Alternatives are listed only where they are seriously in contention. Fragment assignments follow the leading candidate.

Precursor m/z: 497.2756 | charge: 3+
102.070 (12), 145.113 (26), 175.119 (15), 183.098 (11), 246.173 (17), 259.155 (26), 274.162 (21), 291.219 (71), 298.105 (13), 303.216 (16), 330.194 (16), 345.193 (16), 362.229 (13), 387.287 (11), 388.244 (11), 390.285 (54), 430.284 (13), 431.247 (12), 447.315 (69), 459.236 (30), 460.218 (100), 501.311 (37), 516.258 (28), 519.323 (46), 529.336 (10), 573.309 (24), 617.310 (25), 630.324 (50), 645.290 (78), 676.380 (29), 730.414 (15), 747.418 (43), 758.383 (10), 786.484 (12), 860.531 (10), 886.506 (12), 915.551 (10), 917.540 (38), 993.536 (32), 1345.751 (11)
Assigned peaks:
  175.119 y(1) +R
  447.315 y(2) +K[iTRAQ4plex]
  676.380 y(5) +GGD
  747.418 y(6) +A
  917.540 y(8) +GL
  345.193 b(2) +[iTRAQ4plex]-EA
  460.218 b(3) +D
  573.309 b(4) +I
  630.324 b(5) +G
  430.284 y(2)-NH3
Sequences that fit:
* [iTRAQ4plex]-EADIGLAGGDK[iTRAQ4plex]R	99%
Modifications: an iTRAQ 4-plex tag on the N-terminus and an iTRAQ 4-plex tag on K11
Chemical formula: C57[13C]6H108N18[15N]2O21
Calculated monoisotopic mass: 1488.8140 Da
Precursor mass error: -6.0 ppm
Share of listed intensity explained: 36%
Backbone bonds with an ion: 8 of 11
Taxon: Acidithiobacillus ferrooxidans

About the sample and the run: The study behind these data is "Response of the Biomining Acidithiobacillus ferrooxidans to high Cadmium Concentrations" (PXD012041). Sample: Acidithiobacillus ferrooxidans ATCC 53993. Proteolysis: trypsin. Data acquired on TripleTOF 5600.